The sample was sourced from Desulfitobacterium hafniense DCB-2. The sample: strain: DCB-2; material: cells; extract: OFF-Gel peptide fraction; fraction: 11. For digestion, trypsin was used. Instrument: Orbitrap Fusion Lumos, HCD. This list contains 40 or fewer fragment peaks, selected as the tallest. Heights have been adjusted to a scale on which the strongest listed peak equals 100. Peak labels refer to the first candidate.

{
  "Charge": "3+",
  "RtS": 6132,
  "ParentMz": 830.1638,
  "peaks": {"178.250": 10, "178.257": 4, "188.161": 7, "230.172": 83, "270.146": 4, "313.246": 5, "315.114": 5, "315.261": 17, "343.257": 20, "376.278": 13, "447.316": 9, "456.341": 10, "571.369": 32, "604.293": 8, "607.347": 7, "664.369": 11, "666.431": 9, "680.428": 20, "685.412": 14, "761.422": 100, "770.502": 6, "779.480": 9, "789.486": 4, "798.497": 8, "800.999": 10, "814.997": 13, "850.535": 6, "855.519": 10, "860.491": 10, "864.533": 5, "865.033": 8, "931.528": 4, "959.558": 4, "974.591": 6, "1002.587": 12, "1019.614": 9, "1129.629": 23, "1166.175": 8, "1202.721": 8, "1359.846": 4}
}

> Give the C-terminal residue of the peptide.
Lysine, i.e. K.

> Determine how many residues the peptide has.
Number of residues: 17.

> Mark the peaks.
| m/z | ion |
|---|---|
| 376.278 | y1 +K(+229.16) |
| 447.316 | y2 +A |
| 607.347 | y3 +C(+57.02) |
| 664.369 | y4 +G |
| 761.422 | y5 +P |
| 860.491 | y6 +V |
| 931.528 | y7 +A |
| 1129.629 | y9 +PT |
| 959.558 | y14++ |
| 343.257 | b1 +(+229.16)-I |
| 456.341 | b2 +L |
| 571.369 | b3 +D |
| 685.412 | b4 +N |
| 798.497 | b5 +L |
| 855.519 | b6 +G |
| 1002.587 | b7 +F |
| 1359.846 | b8 +K(+229.16) |
| 680.428 | b8++ |
| 779.480 | b10++ +PT |
| 814.997 | b11++ +A |
| 864.533 | b12++ +V |
| 315.261 | a1 |
| 770.502 | a5 |
| 974.591 | a7 |
| 270.146 | int PTA |
| 315.114 | int PGC(+57.02) |
| 230.172 | whole tag |
| 865.033 | b12++ iso1 |

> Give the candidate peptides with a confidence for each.
(+229.16)-ILDNLGFK(+229.16)PTAVPGC(+57.02)AK(+229.16) (prob. 99%)